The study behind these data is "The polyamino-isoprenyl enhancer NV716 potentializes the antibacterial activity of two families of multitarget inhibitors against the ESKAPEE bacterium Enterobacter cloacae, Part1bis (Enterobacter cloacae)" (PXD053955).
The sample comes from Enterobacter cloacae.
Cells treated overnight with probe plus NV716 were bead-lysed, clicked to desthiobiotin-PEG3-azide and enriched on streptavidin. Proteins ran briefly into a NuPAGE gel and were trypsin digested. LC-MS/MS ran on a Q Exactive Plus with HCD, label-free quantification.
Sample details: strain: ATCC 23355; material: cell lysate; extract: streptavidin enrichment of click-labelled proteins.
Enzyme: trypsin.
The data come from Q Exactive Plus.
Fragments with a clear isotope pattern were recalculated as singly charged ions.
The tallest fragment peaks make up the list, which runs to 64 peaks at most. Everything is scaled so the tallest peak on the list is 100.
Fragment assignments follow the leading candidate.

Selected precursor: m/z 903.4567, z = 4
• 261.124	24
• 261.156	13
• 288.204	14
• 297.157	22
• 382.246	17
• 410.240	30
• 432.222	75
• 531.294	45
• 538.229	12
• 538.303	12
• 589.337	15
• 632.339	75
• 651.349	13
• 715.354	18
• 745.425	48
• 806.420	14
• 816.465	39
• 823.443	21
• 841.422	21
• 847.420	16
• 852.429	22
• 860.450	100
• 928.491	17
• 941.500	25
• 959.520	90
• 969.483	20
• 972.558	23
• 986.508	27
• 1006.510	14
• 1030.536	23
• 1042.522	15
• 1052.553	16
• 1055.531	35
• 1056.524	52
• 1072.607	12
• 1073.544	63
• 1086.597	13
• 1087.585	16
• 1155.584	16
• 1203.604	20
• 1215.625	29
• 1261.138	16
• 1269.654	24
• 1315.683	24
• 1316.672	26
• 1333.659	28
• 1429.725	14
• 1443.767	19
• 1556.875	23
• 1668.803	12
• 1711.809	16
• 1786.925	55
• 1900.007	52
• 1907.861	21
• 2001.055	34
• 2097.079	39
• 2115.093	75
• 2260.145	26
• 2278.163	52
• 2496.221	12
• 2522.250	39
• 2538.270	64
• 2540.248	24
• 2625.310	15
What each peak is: 261.124 internal-PY | 261.156 y2 | 297.157 b4 | 382.246 a5 | 410.240 b5 | 432.222 y4 | 531.294 y5 | 538.229 internal-PYYN | 538.303 b6 | 632.339 y6 | 745.425 y7 | 806.420 b8-NH3 | 823.443 b8 | 860.450 y8 | 941.500 y9-H2O | 959.520 y9 | 969.483 b9-NH3 | 986.508 b9 | 1055.531 b10-H2O | 1056.524 b10-NH3 | 1072.607 y10 | 1073.544 b10 | 1155.584 b31 3+ | 1269.654 y22 2+ | 1315.683 y12 | 1316.672 y12 isotope | 1333.659 b12 | 1443.767 y13 | 1556.875 y14 | 1711.809 b15 | 1786.925 y16 | 1900.007 y17 | 2001.055 y18 | 2097.079 y19-H2O | 2115.093 y19 | 2260.145 y20-H2O | 2278.163 y20 | 2538.270 y22 | 2625.310 y23
Interpretation: GPAAIQK(+43.01)NYSPYYNTIDDLKDQIVDLTVGNNK (confidence 80%)